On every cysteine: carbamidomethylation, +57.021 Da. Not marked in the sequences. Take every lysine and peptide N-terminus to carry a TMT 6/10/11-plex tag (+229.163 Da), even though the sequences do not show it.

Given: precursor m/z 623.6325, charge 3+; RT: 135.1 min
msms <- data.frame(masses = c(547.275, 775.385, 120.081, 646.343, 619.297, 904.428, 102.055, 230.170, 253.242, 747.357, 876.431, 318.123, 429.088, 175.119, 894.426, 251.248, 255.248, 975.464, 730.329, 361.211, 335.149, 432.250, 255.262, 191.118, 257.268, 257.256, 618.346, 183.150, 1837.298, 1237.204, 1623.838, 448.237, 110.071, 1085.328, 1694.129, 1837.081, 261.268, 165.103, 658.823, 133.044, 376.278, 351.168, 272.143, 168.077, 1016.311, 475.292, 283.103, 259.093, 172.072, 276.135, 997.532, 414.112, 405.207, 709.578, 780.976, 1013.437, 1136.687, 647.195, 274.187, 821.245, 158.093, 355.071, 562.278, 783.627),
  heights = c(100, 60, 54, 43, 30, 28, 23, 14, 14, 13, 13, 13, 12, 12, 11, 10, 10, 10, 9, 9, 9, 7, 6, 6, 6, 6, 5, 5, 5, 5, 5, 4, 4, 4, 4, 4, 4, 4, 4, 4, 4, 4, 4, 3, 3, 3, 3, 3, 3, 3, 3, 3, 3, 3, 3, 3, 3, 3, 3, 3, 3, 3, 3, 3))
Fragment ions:
175.119  y1 +R
335.149  y2 +C
168.077  y2^2+
448.237  y3 +L
562.278  y4 +N
619.297  y5 +G
747.357  y6 +Q
894.426  y7 +F
361.211  b1 +M
432.250  b2 +A
547.275  b3 +D
646.343  b4 +V
775.385  b5 +E
904.428  b6 +E
975.464  b7 +A
158.093  y1-17
318.123  y2-17
730.329  y6-17
618.346  a4
876.431  a6
172.072  internal GN
259.093  internal EE
276.135  internal FQ
102.055  E immonium
120.081  F immonium
133.044  C(cam) immonium
230.170  cleaved tag
Best hit: MADVEEAFQGNLCR (prob. 0.99)
Mods: only the fixed ones
Elemental formula: C75[13C]4H126N21[15N]O26S2
Calculated mass: 1867.8760 Da
Error: -0.2 ppm
Bonds covered: 13 of 13
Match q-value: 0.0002
Precursor neutral mass: 1867.876 Da

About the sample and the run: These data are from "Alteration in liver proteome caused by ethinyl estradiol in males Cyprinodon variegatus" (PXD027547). The sample material stems from Cyprinodon variegatus. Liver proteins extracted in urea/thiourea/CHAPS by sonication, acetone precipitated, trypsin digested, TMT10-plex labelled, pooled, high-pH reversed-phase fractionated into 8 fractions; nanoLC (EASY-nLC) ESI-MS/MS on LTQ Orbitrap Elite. Experimental condition: run type: fraction series; material: liver; sex: male; TMT mix: 5 ethinyl estradiol 100 ng/L pools and 5 solvent control (DMSO) pools; time: 7 days exposure. Proteolysis: trypsin. The spectra were recorded on LTQ Orbitrap Elite.